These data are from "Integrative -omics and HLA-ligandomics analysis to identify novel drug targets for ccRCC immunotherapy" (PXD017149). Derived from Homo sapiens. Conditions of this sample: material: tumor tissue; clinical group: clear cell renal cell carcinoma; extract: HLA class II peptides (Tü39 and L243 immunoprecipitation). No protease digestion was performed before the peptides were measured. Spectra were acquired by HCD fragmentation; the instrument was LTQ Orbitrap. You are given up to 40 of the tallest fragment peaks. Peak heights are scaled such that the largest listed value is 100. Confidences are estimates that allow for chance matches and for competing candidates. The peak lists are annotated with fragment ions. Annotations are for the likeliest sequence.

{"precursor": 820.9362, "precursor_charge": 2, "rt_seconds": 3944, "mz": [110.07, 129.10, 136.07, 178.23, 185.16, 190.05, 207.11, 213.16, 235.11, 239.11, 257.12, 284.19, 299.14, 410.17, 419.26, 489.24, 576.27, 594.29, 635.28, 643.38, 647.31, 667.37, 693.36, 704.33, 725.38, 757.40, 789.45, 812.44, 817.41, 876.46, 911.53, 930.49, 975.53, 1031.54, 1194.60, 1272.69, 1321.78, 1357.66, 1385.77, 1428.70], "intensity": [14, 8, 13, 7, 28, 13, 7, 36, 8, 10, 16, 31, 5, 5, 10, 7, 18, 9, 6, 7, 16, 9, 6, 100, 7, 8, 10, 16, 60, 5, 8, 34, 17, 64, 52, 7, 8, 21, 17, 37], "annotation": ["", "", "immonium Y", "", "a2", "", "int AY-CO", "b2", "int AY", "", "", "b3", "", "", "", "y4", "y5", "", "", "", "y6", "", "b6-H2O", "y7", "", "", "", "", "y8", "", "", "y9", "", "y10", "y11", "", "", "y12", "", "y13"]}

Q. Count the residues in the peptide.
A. Peptide length = 15 residues.

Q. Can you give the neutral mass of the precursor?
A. From (m/z − 1.00728) × 2 we get 1639.858 Da.

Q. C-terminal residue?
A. The residue is glutamate (E).

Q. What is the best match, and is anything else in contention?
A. LVAYYTLIGASGQRE - almost certain

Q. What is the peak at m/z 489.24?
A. The peak at m/z 489.24 is assigned to y4, which represents the last 4 residues (GQRE), charge 1+.

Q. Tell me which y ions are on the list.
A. y4, y5, y6, y7, y8, y9, y10, y11, y12 and y13.

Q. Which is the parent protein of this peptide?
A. Complement C3 (C3, P01024), residues 531 to 545.

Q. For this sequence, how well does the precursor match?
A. By calculation the m/z is 820.9358, which means an error of +0.5 ppm.